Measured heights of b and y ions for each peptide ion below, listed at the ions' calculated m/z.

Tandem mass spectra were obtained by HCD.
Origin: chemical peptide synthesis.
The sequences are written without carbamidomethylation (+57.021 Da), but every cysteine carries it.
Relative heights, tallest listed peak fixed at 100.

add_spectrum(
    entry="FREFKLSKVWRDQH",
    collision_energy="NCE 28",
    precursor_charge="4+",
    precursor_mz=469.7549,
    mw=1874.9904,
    peaks=[(156.08,55,"y1"),(217.11,1,"b3++"),(284.14,17,"y2"),(304.18,9,"b2"),(352.52,5,"y8+++"),(354.70,15,"b5++"),(371.17,3,"y5++"),(390.21,42,"y9+++"),(399.16,3,"y3"),(411.24,40,"b6++"),(420.71,11,"y6++"),(432.91,5,"y10+++"),(433.22,41,"b3"),(441.25,1,"b10+++"),(454.75,8,"b7++"),(481.93,55,"y11+++"),(484.76,23,"y7++"),(493.29,2,"b11+++"),(518.80,10,"b8++"),(524.95,2,"y12+++"),(528.27,88,"y8++"),(531.63,100,"b12+++"),(555.26,3,"y4"),(568.33,4,"b9++"),(574.31,36,"b13+++"),(576.98,2,"y13+++"),(580.29,41,"b4"),(584.81,58,"y9++"),(648.86,4,"y10++"),(708.38,33,"b5"),(821.47,2,"b6"),(840.41,9,"y6"),(908.50,1,"b7"),(1055.54,1,"y8")]
)

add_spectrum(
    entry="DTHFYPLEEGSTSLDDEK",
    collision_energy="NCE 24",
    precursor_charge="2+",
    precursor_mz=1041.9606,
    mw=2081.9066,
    peaks=[(276.16,29,"y2"),(354.14,31,"b3"),(391.18,13,"y3"),(501.21,55,"b4"),(506.21,5,"y4"),(664.27,100,"b5"),(933.92,45,"y16++"),(951.43,12,"y9"),(984.45,32,"y17++"),(1003.45,8,"b8"),(1080.47,13,"y10"),(1419.65,74,"y13"),(1582.71,18,"y14")]
)

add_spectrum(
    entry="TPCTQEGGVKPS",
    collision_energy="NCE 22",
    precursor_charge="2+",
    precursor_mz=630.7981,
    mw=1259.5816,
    peaks=[(199.11,9,"b2"),(203.10,100,"y2"),(331.20,39,"y3"),(460.19,6,"b4"),(487.29,3,"y5"),(529.75,3,"b10++"),(531.75,41,"y10++"),(544.31,15,"y6"),(578.28,14,"b11++"),(580.27,47,"y11++"),(588.24,8,"b5"),(673.35,7,"y7"),(717.29,14,"b6"),(774.31,3,"b7"),(801.41,9,"y8"),(831.33,4,"b8"),(902.46,12,"y9"),(930.40,72,"b9"),(1058.49,78,"b10"),(1062.49,17,"y10")]
)

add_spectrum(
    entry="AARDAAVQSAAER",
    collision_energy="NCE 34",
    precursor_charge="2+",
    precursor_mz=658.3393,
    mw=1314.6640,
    peaks=[(143.08,14,"b2"),(175.12,100,"y1"),(299.18,28,"b3"),(304.16,6,"y2"),(328.18,2,"b7++"),(331.17,1,"y6++"),(375.20,8,"y3"),(392.21,11,"b8++"),(414.21,38,"b4"),(435.73,14,"b9++"),(446.24,9,"y4"),(471.24,5,"b10++"),(485.25,6,"b5"),(533.27,20,"y5"),(556.28,13,"b6"),(587.30,12,"y11++"),(622.82,8,"y12++"),(655.35,23,"b7"),(661.33,38,"y6"),(760.39,27,"y7"),(783.41,17,"b8"),(831.43,26,"y8"),(870.44,8,"b9"),(902.47,33,"y9"),(941.48,12,"b10"),(1012.52,13,"b11"),(1017.50,33,"y10"),(1141.56,32,"b12")]
)

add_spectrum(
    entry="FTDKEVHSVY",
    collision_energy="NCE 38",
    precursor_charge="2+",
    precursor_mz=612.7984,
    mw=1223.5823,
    peaks=[(182.08,68,"y1"),(249.12,69,"b2"),(281.15,24,"y2"),(364.15,14,"b3"),(368.18,3,"y3"),(429.21,100,"b7++"),(431.23,6,"y7++"),(472.73,59,"b8++"),(488.74,3,"y8++"),(492.25,18,"b4"),(505.24,54,"y4"),(522.26,7,"b9++"),(539.26,7,"y9++"),(621.29,60,"b5"),(720.36,82,"b6"),(733.35,8,"y6"),(857.42,20,"b7"),(861.45,11,"y7"),(944.45,10,"b8"),(976.47,12,"y8"),(1077.52,5,"y9")]
)

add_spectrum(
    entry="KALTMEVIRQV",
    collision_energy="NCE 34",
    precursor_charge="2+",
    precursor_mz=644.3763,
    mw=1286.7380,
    peaks=[(118.09,4,"y1"),(200.14,24,"b2"),(246.14,3,"y2"),(313.22,25,"b3"),(402.25,18,"y3"),(414.27,9,"b4"),(437.74,1,"y7++"),(515.33,25,"y4"),(521.81,7,"b9++"),(545.31,7,"b5"),(585.84,7,"b10++"),(614.40,30,"y5"),(674.35,4,"b6"),(743.44,48,"y6"),(773.42,6,"b7"),(874.48,67,"y7"),(886.51,3,"b8"),(975.53,100,"y8"),(1042.61,4,"b9"),(1088.61,77,"y9"),(1159.65,68,"y10")]
)

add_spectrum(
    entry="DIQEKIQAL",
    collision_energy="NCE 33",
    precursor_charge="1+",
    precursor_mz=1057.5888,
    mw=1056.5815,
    peaks=[(132.10,2,"y1"),(229.12,25,"b2"),(331.20,4,"y3"),(357.18,67,"b3"),(444.28,2,"y4"),(486.22,65,"b4"),(572.38,22,"y5"),(614.31,22,"b5"),(701.42,7,"y6"),(727.40,100,"b6"),(829.48,4,"y7"),(855.46,33,"b7"),(926.49,18,"b8"),(942.56,2,"y8")]
)

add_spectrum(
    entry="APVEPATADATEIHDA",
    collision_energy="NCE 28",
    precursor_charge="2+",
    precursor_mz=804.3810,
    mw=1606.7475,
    peaks=[(169.10,33,"b2"),(268.17,33,"b3"),(397.21,89,"b4"),(606.28,33,"y12++"),(670.80,7,"y13++"),(756.35,10,"y7"),(759.86,27,"b15++"),(768.86,26,"y15++"),(942.42,15,"y9"),(1114.50,9,"y11"),(1211.55,100,"y12"),(1340.60,15,"y13"),(1439.66,11,"y14")]
)

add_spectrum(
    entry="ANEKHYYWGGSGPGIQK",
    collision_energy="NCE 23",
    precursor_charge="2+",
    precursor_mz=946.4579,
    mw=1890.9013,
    peaks=[(186.09,9,"b2"),(275.17,27,"y2"),(315.13,36,"b3"),(443.22,43,"b4"),(542.33,14,"y5"),(580.28,12,"b5"),(599.35,28,"y6"),(725.35,45,"y13++"),(743.35,71,"b6"),(752.83,8,"b14++"),(789.40,72,"y14++"),(800.43,72,"y9"),(809.38,27,"b15++"),(853.92,35,"y15++"),(873.41,100,"b16++"),(906.41,77,"b7"),(986.51,78,"y10"),(1092.49,57,"b8"),(1149.57,92,"y11"),(1312.63,57,"y12"),(1350.59,9,"b12"),(1449.69,66,"y13")]
)

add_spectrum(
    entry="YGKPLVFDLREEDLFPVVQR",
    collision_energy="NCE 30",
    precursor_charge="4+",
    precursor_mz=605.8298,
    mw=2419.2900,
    peaks=[(175.12,4,"y1"),(201.63,1,"y3++"),(221.09,1,"b2"),(299.69,64,"y5++"),(303.18,3,"y2"),(329.70,1,"b6++"),(349.19,8,"b3"),(373.22,5,"y6++"),(402.25,26,"y3"),(501.31,19,"y4"),(521.60,2,"b13+++"),(559.32,2,"b5"),(598.37,100,"y5"),(658.39,4,"b6"),(724.38,1,"b12++"),(745.44,3,"y6"),(750.91,1,"y12++"),(781.90,44,"b13++"),(805.46,1,"b7"),(808.43,2,"y13++"),(838.44,48,"b14++"),(881.96,2,"y14++"),(911.97,12,"b15++"),(920.49,2,"b8"),(1231.63,1,"y10"),(1447.76,1,"b12")]
)

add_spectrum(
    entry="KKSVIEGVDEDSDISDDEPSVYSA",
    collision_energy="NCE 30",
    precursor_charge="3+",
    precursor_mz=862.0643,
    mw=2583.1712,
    peaks=[(129.10,34,"b2++"),(177.09,100,"y2"),(340.15,35,"y3"),(443.30,7,"b4"),(556.38,11,"b5"),(600.81,9,"b11++"),(623.30,9,"y6"),(701.84,26,"b13++"),(758.38,22,"b14++"),(801.90,12,"b15++"),(841.51,14,"b8"),(859.41,12,"b16++"),(916.92,24,"b17++"),(981.44,83,"b18++"),(1073.49,40,"b20++"),(1123.02,35,"b21++"),(1402.67,8,"b13")]
)

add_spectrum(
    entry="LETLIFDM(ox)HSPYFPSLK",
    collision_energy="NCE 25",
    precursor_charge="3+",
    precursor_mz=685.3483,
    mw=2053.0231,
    peaks=[(147.11,5,"y1"),(243.13,70,"b2"),(260.20,2,"y2"),(344.18,24,"b3"),(426.24,2,"y7++"),(444.28,15,"y4"),(457.27,9,"b4"),(538.28,3,"y9++"),(570.35,3,"b5"),(591.35,3,"y5"),(611.80,8,"y10++"),(669.31,13,"y11++"),(742.85,51,"y12++"),(799.39,54,"y13++"),(832.45,4,"b7"),(851.47,18,"y7"),(855.93,21,"y14++"),(906.46,100,"y15++"),(938.50,5,"y8"),(970.98,13,"y16++"),(1075.56,3,"y9")]
)